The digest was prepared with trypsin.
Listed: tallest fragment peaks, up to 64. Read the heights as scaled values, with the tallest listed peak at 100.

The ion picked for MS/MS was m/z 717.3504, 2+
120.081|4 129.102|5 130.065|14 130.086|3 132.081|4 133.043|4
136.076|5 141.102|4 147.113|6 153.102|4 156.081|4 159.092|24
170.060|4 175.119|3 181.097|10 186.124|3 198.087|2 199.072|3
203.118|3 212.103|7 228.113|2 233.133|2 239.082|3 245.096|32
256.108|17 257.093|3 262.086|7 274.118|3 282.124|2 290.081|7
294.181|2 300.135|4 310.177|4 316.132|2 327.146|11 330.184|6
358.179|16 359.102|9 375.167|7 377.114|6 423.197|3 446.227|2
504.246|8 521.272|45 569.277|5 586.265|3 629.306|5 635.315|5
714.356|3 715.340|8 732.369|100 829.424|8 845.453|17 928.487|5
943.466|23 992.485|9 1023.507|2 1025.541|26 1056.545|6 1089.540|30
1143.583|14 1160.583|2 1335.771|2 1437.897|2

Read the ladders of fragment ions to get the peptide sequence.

A neutral mass of 1432.686 Da follows from the precursor at m/z 717.3504 with charge 2+.

y ions read from the C-terminal end; the starting point is water plus a proton (19.018):
y1 147.113: +128.095 = K
y2 310.177: +163.064 = Y
y4 521.272: +211.095 = possibly N + P (order not shown)
y5 635.315: +114.043 = N
y6 732.369: +97.054 = P
y7 845.453: +113.084 = L/I
y8 992.485: +147.032 = M(+15.99)
y9 1089.540: +97.055 = P
y10 1160.583: +71.043 = A
Remaining mass between the last y ion and MH+: 273.11 = possibly C(+57.02) + L/I, or S + W (order not shown)

That gives <273.11>APM(+15.99)LPN<211.095>YK; these steps do not settle the rest. Mass does not tell L from I, so L stands for either.

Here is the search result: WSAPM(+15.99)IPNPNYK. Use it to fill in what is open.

Gap 273.11 -> WS (273.111)
Gap 211.095 -> PN (211.096)
The whole peptide comes to 1432.681 Da, against 1432.686 measured.

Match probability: 99%
Annotated peaks: 732.37 -> y6+, 521.27 -> y4+, 245.10 -> int(PM(+15.99)), 1089.54 -> y9+, 1025.54 -> y9-CH4SO+, 159.09 -> imm. W, 256.11 -> b2-H2O+, 845.45 -> y7+, 358.18 -> int(PM(+15.99)I), 327.15 -> b3-H2O+, 992.49 -> y8+, 504.25 -> y4-NH3+, 715.34 -> y6-NH3+, 212.10 -> int(PN), 375.17 -> int(PNY), 147.11 -> y1+, 136.08 -> imm. Y, 129.10 -> y1-H2O+, 569.28 -> int(PM(+15.99)IPN), 928.49 -> y8-CH4SO+, 635.32 -> y5+, 310.18 -> y2+, 586.27 -> int(PNPNY), 423.20 -> int(PNPN), 274.12 -> b2+, 130.09 -> y1-NH3+, 1160.58 -> y10+, 316.13 -> int(APM(+15.99))
Probably mixed in: C(+57.02)ESINISGSFYR [z=2] - 175.12 -> y1+, 290.08 -> b2+, 377.11 -> b3+, 629.31 -> y5+, 829.42 -> y7+, 943.47 -> y8+, 1056.55 -> y9+, 1143.58 -> y10+